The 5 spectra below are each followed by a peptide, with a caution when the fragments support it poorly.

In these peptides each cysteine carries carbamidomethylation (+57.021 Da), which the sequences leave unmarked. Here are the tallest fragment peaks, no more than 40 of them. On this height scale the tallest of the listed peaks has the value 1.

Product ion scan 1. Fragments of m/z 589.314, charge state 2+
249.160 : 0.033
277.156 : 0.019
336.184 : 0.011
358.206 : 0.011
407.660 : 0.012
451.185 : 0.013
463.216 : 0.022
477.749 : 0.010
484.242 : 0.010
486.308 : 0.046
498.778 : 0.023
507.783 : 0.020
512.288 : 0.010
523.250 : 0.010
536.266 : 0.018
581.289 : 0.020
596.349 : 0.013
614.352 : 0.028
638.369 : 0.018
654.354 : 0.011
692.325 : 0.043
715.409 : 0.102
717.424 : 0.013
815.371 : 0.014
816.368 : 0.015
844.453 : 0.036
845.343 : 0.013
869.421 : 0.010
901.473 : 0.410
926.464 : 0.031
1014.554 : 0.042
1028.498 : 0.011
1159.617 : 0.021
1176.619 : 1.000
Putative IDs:
  YLGETQPK[+86.0368]R - 80%
Neutral mass: 1176.613 Da
Fragment assignments:
486.308 → y3
614.352 → y4
715.409 → y5
358.206 → y5^2+
844.453 → y6
901.473 → y7
1014.554 → y8
507.783 → y8^2+
277.156 → b2
463.216 → b4
692.325 → b6
596.349 → y4-H2O
498.778 → y8-H2O^2+
249.160 → a2

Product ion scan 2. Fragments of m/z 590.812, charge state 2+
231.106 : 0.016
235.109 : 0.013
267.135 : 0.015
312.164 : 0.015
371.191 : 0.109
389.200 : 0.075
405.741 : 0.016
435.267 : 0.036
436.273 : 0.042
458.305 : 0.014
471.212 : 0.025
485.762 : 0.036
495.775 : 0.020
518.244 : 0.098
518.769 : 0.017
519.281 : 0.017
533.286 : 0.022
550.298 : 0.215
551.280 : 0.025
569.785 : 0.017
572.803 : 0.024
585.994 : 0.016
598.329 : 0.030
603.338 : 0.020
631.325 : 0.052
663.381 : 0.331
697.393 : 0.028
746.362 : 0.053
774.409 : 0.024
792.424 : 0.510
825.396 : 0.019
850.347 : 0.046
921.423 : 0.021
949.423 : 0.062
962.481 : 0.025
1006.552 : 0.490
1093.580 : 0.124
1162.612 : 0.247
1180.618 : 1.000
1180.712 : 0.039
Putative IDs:
  SSK[+86.0368]ELDFLR - 90%
Modifications: hydroxyisobutyrylation on K3
Explained intensity: 78%
Organism: Mus musculus
Neutral mass: 1179.609 Da
Order taken from the database: F7-R9
Fragment assignments:
435.267 → y3
550.298 → y4
663.381 → y5
792.424 → y6
1006.552 → y7
1093.580 → y8
389.200 → b3
518.244 → b4
631.325 → b5
746.362 → b6
267.135 → y4-NH3^2+
774.409 → y6-H2O
371.191 → b3-H2O
1180.618 → parent

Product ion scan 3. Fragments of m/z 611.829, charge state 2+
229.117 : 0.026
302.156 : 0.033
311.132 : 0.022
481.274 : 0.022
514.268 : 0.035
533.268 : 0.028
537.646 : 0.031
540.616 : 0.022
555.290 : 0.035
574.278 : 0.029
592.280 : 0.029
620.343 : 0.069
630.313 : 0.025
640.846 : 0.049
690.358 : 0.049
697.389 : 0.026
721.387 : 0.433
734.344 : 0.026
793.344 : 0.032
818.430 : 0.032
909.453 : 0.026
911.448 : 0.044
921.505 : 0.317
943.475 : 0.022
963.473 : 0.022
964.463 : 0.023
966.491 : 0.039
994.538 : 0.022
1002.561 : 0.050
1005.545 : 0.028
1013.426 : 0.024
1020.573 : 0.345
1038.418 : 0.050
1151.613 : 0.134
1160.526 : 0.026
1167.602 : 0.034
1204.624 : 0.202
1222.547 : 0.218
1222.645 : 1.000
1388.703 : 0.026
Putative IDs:
  AMVK[+72.0211]TMSAALK - 90%
Modifications: lactylation on K4
Explained intensity: 66%
Organism: Mus musculus
Neutral mass: 1221.643 Da
Order taken from the database: S7-A9, L10-K11
Fragment assignments:
620.343 → y6
721.387 → y7
921.505 → y8
1020.573 → y9
1151.613 → y10
302.156 → b3
734.344 → b6
963.473 → b9
1002.561 → y9-H2O
1222.645 → parent

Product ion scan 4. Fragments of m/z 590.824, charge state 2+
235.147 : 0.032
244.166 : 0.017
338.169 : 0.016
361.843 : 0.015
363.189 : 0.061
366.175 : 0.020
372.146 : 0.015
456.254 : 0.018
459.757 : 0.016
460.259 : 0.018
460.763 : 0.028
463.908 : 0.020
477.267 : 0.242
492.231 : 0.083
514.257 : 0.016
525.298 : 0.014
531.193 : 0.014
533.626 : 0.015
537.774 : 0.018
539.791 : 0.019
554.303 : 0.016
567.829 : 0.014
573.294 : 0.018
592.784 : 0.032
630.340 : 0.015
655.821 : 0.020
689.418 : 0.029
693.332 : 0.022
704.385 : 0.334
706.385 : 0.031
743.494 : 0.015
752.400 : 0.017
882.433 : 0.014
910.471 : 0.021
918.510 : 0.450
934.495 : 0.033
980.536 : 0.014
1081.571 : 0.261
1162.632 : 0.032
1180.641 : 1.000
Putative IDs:
  VYK[+86.0368]LVEDTK - 90%
Modifications: hydroxyisobutyrylation on K3
Explained intensity: 82%
Organism: Mus musculus
Neutral mass: 1179.633 Da
Order taken from the database: L4-V5, D7-K9
Fragment assignments:
363.189 → y3
492.231 → y4
704.385 → y6
918.510 → y7
459.757 → y7^2+
1081.571 → y8
477.267 → b3
689.418 → b5
573.294 → y5-H2O
235.147 → a2
1180.641 → parent
460.259 → y7^2+ 13C

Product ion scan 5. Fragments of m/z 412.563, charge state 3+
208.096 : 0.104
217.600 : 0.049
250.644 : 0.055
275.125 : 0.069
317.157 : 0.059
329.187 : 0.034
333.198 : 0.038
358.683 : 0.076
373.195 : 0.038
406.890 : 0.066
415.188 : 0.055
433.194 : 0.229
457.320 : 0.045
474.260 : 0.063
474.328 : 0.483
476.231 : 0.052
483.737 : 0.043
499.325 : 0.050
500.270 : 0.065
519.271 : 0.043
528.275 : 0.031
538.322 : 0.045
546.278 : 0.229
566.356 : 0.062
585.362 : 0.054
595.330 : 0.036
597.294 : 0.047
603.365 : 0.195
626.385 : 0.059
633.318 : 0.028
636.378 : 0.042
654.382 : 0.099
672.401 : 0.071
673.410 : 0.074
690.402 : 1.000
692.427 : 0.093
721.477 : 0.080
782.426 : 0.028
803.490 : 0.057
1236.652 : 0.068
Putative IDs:
  HHASISELK[+86.0368]K - 75%
  HHASISELKK[+86.0368] - 10%
Positional isomers that this scan does not fully resolve.
Organism: Mus musculus
Neutral mass: 1234.667 Da
Fragment assignments, assuming the first:
474.328 → y3
603.365 → y4
690.402 → y5
803.490 → y6
275.125 → b2
433.194 → b4
546.278 → b5
317.157 → b6^2+
585.362 → y4-H2O
415.188 → b4-H2O
208.096 → b4-H2O^2+
406.890 → parent-NH3^3+

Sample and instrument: Sample from Mus musculus. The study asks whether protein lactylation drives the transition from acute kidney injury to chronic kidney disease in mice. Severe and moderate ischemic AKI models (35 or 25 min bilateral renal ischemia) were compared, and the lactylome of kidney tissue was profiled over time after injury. Kidney tissue ground in liquid nitrogen and lysed in 8 M urea with deacetylase inhibitors (NAM, TSA). Proteins reduced with DTT, alkylated with iodoacetamide and digested with trypsin. Lactyl-lysine peptides enriched, analysed by LC-MS/MS on a timsTOF Pro. Digestion of the proteins employed trypsin. Instrument = timsTOF Pro. Where isotope peaks gave a fragment's charge, it was converted to its singly charged m/z.